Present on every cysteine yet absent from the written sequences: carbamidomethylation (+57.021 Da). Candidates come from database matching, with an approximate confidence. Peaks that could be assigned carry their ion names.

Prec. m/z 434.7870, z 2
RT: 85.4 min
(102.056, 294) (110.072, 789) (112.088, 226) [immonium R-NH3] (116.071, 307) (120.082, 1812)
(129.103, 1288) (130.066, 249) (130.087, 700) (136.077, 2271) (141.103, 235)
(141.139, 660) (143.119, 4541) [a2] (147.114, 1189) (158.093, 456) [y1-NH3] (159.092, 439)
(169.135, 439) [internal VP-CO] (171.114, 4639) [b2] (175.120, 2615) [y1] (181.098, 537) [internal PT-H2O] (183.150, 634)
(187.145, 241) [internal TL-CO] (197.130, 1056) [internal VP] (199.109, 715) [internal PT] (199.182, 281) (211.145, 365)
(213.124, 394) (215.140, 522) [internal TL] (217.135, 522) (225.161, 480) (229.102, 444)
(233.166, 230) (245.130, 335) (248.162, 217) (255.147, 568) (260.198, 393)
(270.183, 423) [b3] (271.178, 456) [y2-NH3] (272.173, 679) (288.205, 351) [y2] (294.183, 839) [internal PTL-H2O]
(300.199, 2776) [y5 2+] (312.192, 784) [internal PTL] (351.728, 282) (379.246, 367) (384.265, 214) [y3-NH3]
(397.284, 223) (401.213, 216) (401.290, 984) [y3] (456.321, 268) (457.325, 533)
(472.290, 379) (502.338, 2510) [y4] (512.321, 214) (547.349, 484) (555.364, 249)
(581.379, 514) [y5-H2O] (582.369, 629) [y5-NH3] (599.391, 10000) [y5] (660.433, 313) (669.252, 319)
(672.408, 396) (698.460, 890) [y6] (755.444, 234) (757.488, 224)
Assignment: GLVPTLIR
Reliability: 0.99
PTMs: none
Formula: C40H73N11O10
Matched intensity: 65%
Bond coverage: 6 of 7
Source protein: Mitochondrial thiamine pyrophosphate carrier 1 (YMC1, Q59WC2)
Residues: 172-179
Measured neutral mass: 867.559 Da
Stretches of unproven order: G1-L2

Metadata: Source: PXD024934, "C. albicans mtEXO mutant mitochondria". The sample originates from Candida albicans. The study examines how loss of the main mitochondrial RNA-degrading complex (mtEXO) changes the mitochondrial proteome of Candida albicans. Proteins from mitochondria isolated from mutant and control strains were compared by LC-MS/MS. Recorded for this sample: material: isolated mitochondria; extract: FASP trypsin digest. Digest: trypsin. Acquisition details: instrument LTQ Orbitrap Elite, fragmentation HCD.